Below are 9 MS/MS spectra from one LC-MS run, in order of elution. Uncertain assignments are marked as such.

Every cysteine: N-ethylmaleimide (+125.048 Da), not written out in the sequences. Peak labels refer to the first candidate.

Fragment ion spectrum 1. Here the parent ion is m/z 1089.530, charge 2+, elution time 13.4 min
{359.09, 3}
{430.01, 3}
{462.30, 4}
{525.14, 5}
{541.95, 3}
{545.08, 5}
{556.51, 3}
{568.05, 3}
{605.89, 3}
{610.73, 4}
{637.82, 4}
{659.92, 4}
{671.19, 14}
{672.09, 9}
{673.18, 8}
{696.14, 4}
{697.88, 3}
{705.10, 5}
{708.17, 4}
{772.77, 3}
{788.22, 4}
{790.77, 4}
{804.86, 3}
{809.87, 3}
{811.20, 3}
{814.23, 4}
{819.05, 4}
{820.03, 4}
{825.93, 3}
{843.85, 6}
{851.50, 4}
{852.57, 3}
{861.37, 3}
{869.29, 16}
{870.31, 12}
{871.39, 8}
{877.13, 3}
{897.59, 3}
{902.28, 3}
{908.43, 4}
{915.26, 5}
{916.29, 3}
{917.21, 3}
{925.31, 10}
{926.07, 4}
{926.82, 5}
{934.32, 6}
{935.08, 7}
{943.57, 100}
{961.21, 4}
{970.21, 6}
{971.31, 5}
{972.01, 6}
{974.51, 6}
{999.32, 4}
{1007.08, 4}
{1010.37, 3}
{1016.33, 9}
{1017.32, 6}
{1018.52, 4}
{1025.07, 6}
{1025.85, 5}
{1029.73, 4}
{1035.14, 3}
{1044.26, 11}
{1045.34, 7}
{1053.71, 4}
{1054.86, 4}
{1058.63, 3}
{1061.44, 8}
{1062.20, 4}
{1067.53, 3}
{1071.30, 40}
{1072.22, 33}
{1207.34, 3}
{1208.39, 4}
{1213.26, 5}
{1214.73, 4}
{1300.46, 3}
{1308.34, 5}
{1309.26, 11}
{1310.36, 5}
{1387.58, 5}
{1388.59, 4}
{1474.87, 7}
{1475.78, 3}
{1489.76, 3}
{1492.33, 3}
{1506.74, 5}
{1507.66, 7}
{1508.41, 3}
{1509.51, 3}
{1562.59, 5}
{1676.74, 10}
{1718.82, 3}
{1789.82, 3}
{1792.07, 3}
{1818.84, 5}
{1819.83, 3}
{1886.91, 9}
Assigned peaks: -
Possible peptides: no confident match

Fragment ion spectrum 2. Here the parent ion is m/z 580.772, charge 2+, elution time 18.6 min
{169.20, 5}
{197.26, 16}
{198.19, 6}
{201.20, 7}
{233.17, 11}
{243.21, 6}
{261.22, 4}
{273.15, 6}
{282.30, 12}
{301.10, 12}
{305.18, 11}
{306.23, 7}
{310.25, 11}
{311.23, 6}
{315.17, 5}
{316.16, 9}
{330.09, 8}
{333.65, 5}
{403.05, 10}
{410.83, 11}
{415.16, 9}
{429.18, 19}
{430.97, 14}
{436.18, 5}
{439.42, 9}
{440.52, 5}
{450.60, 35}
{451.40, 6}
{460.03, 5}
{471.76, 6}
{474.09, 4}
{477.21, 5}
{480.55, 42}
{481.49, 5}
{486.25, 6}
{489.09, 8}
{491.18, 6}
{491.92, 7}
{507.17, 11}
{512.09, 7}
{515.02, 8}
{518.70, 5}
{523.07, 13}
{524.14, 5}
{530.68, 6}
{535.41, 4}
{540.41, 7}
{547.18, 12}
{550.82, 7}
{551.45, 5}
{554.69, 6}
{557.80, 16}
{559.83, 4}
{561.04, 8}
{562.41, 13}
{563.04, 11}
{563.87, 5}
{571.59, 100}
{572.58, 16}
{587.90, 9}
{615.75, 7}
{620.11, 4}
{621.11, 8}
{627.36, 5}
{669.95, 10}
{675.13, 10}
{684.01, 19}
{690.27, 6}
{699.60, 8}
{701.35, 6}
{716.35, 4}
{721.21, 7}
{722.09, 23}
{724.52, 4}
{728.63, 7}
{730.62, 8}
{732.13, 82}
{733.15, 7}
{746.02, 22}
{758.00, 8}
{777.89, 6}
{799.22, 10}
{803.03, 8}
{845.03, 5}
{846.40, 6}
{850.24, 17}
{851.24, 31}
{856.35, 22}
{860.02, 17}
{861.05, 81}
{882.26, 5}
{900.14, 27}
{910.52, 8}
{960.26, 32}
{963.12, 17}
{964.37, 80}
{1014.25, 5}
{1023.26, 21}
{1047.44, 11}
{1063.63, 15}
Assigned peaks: 403.05 [y2]; 474.09 [y3]; 587.90 [y4]; 675.13 [y5]; 732.13 [y6]; 861.05 [y7]; 430.97 [y7²⁺]; 960.26 [y8]; 480.55 [y8²⁺]; 1047.44 [y9]; 429.18 [b4]; 486.25 [b5]; 571.59 [p-H2O²⁺]; 733.15 [y6 M+1]
Possible peptides:
1. ISVEGSNACR (prob. 0.98)
Chemical formula: C46H77N15O18S
Cleavages seen: 8 of 9

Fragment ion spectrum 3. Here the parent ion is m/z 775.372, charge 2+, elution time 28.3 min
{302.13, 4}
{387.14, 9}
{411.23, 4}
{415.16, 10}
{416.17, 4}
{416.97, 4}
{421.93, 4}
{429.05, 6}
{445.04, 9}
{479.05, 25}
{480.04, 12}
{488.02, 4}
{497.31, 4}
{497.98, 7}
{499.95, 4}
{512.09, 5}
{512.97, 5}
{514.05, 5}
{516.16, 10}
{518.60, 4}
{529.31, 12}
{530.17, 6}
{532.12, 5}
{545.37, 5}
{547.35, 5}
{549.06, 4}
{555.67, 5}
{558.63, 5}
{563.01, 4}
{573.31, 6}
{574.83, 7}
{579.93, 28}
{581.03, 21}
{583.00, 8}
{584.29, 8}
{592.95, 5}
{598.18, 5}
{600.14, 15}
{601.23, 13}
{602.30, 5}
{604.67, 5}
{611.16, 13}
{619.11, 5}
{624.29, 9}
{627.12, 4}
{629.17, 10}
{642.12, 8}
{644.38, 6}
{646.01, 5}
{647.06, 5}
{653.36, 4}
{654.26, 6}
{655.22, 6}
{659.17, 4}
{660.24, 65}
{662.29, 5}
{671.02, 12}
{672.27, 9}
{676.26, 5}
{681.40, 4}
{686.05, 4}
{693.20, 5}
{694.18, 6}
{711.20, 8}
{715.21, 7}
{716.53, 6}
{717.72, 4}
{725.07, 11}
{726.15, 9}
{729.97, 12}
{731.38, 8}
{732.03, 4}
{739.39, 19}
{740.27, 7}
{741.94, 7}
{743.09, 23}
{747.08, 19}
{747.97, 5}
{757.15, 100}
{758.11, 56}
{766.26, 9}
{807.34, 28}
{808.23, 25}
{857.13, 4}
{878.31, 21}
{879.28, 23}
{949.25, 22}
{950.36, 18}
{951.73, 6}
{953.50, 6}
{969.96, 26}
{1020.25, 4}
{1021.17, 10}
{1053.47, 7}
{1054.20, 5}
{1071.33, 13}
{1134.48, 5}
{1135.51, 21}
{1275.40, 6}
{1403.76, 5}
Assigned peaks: -
Possible peptides: no confident match

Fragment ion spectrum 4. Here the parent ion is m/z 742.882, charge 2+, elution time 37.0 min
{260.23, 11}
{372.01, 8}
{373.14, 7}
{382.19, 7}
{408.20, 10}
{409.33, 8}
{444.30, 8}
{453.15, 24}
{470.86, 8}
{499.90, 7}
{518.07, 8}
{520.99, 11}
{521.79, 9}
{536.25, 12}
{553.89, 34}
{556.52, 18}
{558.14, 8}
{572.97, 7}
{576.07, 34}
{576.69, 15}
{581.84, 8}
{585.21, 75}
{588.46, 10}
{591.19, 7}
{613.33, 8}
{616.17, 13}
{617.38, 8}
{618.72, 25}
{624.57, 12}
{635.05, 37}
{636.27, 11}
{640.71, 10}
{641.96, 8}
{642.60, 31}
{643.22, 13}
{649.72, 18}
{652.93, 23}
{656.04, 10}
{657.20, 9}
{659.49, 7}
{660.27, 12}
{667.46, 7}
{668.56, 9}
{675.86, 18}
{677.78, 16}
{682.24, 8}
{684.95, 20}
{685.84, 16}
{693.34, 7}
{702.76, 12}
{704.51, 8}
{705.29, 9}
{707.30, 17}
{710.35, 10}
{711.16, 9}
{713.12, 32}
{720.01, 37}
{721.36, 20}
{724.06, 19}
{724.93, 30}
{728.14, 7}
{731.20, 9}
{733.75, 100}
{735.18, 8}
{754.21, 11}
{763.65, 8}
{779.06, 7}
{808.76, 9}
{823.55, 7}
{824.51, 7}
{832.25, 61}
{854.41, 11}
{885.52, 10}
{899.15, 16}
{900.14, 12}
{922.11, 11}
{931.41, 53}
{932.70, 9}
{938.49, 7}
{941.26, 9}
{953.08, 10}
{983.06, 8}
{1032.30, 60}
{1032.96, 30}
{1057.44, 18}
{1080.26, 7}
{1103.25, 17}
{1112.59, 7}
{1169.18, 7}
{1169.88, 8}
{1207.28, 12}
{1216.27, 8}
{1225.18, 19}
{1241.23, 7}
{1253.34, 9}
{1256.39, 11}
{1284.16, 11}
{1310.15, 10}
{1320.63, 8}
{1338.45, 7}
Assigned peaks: 572.97 [y5]; 660.27 [y6]; 731.20 [y7]; 832.25 [y8]; 931.41 [y9]; 1032.30 [y10]; 585.21 [y11²⁺]; 649.72 [y12²⁺]; 553.89 [b5]; 652.93 [b6]; 754.21 [b7]; 1225.18 [b12]; 1338.45 [b13]; 643.22 [y6-NH3]; 635.05 [b6-H2O]; 1207.28 [b12-H2O]; 733.75 [p-H2O²⁺]
Possible peptides:
1. DAEHTVTASEAILK (prob. 0.99)
Chemical formula: C63H105N17O24
Cleavages seen: 10 of 13

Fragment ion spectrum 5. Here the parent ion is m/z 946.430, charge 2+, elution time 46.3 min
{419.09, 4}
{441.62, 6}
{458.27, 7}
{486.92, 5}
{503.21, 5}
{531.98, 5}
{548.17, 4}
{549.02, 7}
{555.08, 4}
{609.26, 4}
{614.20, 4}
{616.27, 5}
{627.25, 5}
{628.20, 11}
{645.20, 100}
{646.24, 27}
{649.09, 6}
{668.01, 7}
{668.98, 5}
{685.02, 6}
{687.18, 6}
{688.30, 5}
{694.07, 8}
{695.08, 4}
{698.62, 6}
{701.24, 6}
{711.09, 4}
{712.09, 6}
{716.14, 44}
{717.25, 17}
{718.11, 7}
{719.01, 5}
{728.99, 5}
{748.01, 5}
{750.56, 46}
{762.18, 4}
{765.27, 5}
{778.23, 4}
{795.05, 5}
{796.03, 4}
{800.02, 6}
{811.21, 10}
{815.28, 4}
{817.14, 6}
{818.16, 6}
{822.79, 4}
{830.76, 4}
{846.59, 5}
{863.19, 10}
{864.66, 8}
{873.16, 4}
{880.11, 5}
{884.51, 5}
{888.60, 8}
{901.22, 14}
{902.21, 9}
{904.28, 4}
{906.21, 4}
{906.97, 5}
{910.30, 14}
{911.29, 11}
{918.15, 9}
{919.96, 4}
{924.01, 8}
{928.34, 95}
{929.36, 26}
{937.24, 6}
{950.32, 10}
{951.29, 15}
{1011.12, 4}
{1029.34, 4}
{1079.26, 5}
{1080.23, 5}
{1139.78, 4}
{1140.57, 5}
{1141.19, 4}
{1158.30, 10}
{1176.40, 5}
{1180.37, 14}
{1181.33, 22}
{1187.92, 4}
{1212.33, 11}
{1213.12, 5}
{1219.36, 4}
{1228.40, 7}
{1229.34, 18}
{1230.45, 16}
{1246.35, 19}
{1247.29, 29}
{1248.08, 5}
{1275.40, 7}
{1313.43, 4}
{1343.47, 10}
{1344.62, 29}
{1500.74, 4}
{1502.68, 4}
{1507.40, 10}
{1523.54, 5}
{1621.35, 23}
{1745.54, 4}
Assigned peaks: -
Possible peptides: no confident match

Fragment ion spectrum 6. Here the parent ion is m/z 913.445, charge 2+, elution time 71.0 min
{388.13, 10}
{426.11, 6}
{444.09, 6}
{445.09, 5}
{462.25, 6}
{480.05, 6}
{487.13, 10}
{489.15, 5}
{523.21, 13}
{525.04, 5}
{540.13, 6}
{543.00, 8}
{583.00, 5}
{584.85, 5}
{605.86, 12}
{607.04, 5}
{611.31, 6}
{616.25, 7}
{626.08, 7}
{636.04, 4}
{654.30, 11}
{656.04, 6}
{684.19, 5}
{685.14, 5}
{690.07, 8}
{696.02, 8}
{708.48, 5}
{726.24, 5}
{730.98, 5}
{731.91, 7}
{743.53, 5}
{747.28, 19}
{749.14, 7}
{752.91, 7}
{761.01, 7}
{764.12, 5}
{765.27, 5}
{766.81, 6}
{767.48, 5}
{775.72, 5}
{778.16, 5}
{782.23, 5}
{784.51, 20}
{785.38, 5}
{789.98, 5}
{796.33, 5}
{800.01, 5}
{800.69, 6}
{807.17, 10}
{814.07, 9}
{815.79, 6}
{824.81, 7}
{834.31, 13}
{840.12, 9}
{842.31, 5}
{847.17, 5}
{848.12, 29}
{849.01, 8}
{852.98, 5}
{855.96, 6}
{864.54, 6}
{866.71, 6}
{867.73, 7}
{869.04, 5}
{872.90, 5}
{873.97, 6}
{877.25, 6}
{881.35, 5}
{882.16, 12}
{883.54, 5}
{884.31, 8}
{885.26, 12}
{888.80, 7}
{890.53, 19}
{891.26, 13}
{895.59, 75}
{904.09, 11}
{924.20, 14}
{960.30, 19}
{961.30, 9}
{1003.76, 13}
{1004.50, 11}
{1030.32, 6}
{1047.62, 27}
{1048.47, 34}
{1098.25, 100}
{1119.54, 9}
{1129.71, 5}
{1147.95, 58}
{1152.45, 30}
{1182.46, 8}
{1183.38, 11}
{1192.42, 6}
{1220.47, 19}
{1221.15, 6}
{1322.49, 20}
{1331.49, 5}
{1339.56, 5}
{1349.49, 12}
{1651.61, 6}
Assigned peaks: 388.13 [y4]; 487.13 [y5]; 616.25 [y6]; 747.28 [y7]; 1048.47 [y10]; 1119.54 [y11]; 1220.47 [y12]; 1349.49 [y13]; 834.31 [y16²⁺]; 605.86 [b6]; 778.16 [b8]; 1339.56 [b13]; 1651.61 [b17]; 1030.32 [y10-H2O]; 1331.49 [y13-H2O]; 690.07 [b7-NH3]; 761.01 [b8-NH3]; 847.17 [b9-H2O]; 960.30 [b10-H2O]; 1192.42 [b12-H2O]; 1322.49 [b13-NH3]; 1182.46 [a12]; 848.12 [y8 or b9-NH3]; 904.09 [p-H2O²⁺]; 607.04 [b6 M+1]
Possible peptides:
1. ASGNFETASLTMEVGGVR (prob. 0.90)
Chemical formula: C76H124N22O28S
Cleavages seen: 10 of 17

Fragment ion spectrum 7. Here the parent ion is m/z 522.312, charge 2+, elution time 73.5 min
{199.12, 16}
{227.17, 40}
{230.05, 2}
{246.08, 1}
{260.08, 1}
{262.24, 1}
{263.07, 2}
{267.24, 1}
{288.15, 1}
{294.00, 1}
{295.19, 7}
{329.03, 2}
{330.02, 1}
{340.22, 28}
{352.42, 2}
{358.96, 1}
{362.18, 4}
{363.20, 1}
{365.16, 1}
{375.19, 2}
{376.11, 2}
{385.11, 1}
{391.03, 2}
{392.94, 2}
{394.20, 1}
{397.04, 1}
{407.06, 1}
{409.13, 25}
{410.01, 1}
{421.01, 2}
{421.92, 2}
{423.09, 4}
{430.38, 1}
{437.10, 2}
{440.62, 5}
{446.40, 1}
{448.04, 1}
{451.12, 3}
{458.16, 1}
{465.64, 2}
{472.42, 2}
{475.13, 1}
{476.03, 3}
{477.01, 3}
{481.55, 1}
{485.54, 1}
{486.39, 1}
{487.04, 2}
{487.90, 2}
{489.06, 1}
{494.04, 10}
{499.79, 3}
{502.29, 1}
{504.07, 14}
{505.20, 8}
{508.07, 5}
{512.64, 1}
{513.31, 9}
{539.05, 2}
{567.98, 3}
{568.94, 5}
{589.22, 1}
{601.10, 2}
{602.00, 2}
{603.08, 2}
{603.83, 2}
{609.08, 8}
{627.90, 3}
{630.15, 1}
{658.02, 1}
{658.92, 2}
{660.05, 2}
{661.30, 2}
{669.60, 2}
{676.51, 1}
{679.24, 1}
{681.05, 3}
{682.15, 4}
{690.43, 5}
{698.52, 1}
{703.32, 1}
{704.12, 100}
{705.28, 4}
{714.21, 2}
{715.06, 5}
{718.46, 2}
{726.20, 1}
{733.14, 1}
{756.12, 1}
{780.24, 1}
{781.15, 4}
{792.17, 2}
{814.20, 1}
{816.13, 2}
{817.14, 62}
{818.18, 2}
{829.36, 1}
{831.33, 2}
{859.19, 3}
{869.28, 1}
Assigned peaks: -
Possible peptides: unidentified

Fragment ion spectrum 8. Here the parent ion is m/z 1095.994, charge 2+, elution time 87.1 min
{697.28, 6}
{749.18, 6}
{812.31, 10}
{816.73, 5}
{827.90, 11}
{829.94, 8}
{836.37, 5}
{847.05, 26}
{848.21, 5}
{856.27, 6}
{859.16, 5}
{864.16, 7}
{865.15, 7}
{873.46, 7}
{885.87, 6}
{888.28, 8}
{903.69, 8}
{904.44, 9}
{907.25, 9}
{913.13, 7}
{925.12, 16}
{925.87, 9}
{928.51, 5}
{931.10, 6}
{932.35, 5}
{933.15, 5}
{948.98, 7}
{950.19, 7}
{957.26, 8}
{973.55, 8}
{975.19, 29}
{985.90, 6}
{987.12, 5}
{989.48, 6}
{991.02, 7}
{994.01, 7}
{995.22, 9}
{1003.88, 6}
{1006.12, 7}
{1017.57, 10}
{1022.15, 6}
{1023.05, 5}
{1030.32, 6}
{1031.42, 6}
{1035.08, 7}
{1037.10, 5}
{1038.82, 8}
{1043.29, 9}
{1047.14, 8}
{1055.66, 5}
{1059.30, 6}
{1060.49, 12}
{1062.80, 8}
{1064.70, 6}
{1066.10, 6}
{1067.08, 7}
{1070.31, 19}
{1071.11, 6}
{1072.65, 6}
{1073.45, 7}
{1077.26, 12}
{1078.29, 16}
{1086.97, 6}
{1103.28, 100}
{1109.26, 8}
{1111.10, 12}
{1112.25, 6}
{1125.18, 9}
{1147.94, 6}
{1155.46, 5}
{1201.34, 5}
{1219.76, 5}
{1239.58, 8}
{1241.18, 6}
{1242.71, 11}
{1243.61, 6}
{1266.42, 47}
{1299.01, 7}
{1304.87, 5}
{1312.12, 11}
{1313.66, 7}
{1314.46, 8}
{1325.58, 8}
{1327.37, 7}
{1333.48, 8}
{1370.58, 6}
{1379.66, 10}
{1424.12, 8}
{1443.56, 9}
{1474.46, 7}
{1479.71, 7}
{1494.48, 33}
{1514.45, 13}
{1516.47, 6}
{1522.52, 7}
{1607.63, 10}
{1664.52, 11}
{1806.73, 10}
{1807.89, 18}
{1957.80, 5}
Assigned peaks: -
Possible peptides: no confident match

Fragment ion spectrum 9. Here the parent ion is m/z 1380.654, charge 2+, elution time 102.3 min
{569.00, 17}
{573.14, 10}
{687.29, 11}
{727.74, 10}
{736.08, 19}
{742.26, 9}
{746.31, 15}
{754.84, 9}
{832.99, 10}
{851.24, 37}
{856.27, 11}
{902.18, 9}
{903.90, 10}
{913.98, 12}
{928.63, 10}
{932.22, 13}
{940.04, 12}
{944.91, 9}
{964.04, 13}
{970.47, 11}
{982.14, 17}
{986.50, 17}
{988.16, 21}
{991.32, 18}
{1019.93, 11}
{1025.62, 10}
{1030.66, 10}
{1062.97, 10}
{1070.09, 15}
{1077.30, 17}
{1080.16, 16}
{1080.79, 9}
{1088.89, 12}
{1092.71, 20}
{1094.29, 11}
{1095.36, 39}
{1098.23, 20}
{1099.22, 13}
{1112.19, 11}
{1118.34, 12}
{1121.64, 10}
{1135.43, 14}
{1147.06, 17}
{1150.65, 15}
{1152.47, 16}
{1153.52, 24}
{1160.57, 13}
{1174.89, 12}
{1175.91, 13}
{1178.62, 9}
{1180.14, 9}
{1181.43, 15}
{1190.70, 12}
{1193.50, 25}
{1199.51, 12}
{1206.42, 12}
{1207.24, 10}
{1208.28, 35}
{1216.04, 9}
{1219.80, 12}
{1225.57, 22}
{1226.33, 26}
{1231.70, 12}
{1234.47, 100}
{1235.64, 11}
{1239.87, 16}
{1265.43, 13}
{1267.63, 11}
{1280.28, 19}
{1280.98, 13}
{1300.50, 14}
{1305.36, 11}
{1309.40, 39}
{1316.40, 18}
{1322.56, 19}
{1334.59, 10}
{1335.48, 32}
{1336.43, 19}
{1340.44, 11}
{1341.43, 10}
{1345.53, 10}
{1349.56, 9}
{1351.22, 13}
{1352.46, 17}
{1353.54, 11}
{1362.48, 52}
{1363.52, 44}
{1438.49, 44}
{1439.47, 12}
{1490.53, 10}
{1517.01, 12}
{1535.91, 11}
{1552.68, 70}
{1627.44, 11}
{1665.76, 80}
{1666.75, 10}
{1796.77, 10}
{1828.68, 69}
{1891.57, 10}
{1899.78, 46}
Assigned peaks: 573.14 [y5]; 736.08 [y6]; 851.24 [y7]; 1193.50 [y10]; 1438.49 [y13]; 1552.68 [y14]; 1665.76 [y15]; 1828.68 [y16]; 1899.78 [y17]; 1121.64 [y21²⁺]; 1234.47 [y23²⁺]; 746.31 [b7]; 932.22 [b9]; 1095.36 [b10]; 1208.28 [b11]; 1322.56 [b12]; 1796.77 [b17]; 1077.30 [b10-H2O]; 1305.36 [b12-NH3]; 1362.48 [b13-NH3]; 1363.52 [b13-NH3 M+1]; 1439.47 [y13 M+1]; 1666.75 [y15 M+1]
Possible peptides:
1. EYPEGAVDAYINGTSTQIDYTDPIK (prob. 0.99)
Chemical formula: C122H182N28O45
Cleavages seen: 13 of 24

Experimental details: For digestion, trypsin was used. Measured on Orbitrap Fusion Lumos (CID). Fragment masses are of low resolution, good to about 0.5 m/z.